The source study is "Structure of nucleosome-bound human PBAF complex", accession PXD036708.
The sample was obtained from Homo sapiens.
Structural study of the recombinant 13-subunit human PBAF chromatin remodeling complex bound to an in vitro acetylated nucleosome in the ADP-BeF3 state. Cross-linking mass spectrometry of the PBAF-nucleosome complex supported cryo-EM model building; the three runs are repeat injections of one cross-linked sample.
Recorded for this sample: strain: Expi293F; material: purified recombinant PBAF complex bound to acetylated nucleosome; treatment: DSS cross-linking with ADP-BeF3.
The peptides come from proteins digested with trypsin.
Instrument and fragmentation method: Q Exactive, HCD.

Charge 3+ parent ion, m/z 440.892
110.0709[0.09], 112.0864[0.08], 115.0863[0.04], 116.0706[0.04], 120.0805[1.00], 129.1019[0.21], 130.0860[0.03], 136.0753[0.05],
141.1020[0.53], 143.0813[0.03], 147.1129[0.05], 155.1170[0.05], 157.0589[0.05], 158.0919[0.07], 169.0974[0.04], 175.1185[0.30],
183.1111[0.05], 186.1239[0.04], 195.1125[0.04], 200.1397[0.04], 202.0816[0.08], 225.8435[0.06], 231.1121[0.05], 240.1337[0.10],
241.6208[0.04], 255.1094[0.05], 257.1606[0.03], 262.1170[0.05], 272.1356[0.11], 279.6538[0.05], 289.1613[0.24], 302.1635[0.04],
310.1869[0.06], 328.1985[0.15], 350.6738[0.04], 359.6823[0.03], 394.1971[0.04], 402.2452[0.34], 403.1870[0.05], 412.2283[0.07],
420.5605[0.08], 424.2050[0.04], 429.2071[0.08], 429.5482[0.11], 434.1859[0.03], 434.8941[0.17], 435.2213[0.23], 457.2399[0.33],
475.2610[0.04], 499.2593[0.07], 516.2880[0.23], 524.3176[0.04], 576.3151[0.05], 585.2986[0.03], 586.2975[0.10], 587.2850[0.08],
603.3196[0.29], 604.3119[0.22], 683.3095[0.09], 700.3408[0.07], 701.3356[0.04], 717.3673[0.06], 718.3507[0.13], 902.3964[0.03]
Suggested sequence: [+57.0215]-KAAEFNSNLNR
Match probability: 0.75
Lower-ranked matches: K[+57.0215]AAEFNSNLNR 0.10
Too few site-determining ions to place the modification firmly.
From protein: PHD finger protein 10 (PHF10, Q8WUB8); Residues: 206-216; Protein's organism: Homo sapiens; Measured neutral mass: 1319.654 Da
Ion assignments (best match): 112.0864 -> imm(R-NH3), 115.0863 -> internal-AA-CO, 120.0805 -> b2-H2O^2+, 143.0813 -> internal-AA, 158.0919 -> y1-NH3, 175.1185 -> y1, 186.1239 -> b1, 202.0816 -> internal-NS, 240.1337 -> b2-NH3, 257.1606 -> b2, 262.1170 -> internal-FN, 272.1356 -> y2-NH3, 289.1613 -> y2, 302.1635 -> y5^2+, 310.1869 -> b3-H2O, 328.1985 -> b3, 350.6738 -> b6-H2O^2+, 359.6823 -> b6^2+, 402.2452 -> y3, 424.2050 -> y7-NH3^2+, 429.2071 -> internal-NSNL, 434.8941 -> p-H2O^3+, 435.2213 -> p-NH3^3+, 457.2399 -> b4, 499.2593 -> y4-NH3, 516.2880 -> y4, 576.3151 -> a5, 586.2975 -> b5-H2O, 587.2850 -> b5-NH3, 603.3196 -> y5, 604.3119 -> b5, 700.3408 -> b6-H2O, 717.3673 -> y6, 718.3507 -> b6, 902.3964 -> b8-NH3